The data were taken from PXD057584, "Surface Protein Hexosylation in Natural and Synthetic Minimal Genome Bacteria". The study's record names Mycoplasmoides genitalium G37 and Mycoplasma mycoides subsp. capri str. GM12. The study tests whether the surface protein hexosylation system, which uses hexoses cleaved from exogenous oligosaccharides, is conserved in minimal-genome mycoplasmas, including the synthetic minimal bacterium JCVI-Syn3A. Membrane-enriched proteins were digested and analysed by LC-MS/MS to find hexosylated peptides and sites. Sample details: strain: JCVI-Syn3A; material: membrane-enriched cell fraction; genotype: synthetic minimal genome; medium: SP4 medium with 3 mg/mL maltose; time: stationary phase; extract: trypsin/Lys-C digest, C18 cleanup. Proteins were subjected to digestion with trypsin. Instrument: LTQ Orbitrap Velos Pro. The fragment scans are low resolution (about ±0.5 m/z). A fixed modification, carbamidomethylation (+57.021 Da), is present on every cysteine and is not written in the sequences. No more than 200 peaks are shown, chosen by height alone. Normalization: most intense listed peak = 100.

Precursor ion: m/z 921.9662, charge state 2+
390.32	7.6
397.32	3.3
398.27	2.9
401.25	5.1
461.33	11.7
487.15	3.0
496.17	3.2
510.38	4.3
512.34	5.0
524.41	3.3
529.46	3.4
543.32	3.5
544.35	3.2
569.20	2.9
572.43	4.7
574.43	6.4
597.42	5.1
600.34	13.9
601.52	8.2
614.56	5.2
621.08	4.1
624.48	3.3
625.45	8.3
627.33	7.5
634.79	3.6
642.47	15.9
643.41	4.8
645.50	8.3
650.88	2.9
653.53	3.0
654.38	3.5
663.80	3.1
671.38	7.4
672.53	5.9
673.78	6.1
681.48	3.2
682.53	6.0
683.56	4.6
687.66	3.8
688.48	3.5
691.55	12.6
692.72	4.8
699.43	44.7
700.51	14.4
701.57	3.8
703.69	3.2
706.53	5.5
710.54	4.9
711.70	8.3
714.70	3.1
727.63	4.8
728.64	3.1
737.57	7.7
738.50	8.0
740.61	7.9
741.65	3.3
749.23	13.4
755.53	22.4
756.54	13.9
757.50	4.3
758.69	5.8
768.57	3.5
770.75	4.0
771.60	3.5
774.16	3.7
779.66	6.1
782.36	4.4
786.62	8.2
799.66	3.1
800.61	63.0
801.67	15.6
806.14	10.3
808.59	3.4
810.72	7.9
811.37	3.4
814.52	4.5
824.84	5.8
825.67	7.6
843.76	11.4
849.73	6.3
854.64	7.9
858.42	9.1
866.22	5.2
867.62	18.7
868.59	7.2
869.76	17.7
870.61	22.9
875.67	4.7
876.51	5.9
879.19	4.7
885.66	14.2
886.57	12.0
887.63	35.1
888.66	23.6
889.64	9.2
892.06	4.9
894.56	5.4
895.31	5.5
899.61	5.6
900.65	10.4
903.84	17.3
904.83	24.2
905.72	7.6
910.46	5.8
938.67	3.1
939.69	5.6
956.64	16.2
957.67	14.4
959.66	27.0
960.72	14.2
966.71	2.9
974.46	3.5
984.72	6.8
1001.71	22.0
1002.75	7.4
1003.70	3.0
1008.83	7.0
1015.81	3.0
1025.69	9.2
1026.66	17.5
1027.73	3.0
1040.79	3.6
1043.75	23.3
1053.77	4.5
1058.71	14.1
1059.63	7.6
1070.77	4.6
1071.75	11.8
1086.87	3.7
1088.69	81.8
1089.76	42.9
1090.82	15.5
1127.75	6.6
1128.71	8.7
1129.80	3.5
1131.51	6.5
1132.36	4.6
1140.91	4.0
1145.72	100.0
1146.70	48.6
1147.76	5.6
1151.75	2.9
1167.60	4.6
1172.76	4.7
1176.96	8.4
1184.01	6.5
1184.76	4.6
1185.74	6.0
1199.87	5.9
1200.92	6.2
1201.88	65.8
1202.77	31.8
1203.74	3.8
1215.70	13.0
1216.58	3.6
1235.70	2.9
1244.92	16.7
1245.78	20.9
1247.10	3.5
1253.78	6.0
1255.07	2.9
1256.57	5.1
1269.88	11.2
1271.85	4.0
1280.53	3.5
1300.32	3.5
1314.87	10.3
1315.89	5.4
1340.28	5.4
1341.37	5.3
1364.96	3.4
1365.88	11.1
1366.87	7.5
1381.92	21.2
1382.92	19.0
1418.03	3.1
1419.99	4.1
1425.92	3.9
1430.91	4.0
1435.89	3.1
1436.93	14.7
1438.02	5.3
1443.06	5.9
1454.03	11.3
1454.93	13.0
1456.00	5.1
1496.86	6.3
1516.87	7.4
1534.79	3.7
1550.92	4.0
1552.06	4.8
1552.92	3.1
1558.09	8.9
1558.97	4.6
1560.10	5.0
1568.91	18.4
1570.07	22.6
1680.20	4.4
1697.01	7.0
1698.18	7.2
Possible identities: {"WVDQIISNSPELADQK": 0.99}
Molecular formula: C81H127N21O28
Share of listed intensity explained: 38%
Cleavages seen: 12 of 15
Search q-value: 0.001
Protein: Aspartyl/glutamyl-tRNA(Asn/Gln) amidotransferase subunit B (gatB, P61345)
Protein positions: 286-301
Order not fixed by the main ion series: W1-V2, D3-Q4, P10-E11
Labelled peaks: 390.32 y3, 461.33 y4, 512.34 b4-NH3, 529.46 b4, 574.43 y5, 624.48 b5-H2O, 625.45 b5-NH3, 642.47 b5, 643.41 b5 M+1, 727.63 a6, 737.57 b6-H2O, 738.50 b6-NH3, 755.53 b6, 756.54 b6 M+1, 800.61 y7, 801.67 y7 M+1, 825.67 b7-NH3, 870.61 y8-NH3, 887.63 y8, 888.66 y8 M+1, 938.67 b8-H2O, 956.64 b8, 1001.71 y9, 1002.75 y9 M+1, 1025.69 b9-H2O, 1026.66 b9-NH3, 1027.73 b9-NH3 M+1, 1043.75 b9, 1088.69 y10, 1089.76 y10 M+1, 1184.76 y11-NH3, 1201.88 y11, 1202.77 y11 M+1, 1269.88 b11, 1314.87 y12, 1315.89 y12 M+1, 1365.88 b12-NH3, 1366.87 b12-NH3 M+1, 1435.89 b13-H2O, 1436.93 b13-NH3, 1438.02 b13-NH3 M+1, 1454.03 b13, 1550.92 b14-H2O, 1558.09 y14, 1558.97 y14 M+1, 1568.91 b14, 1697.01 b15, 1698.18 b15 M+1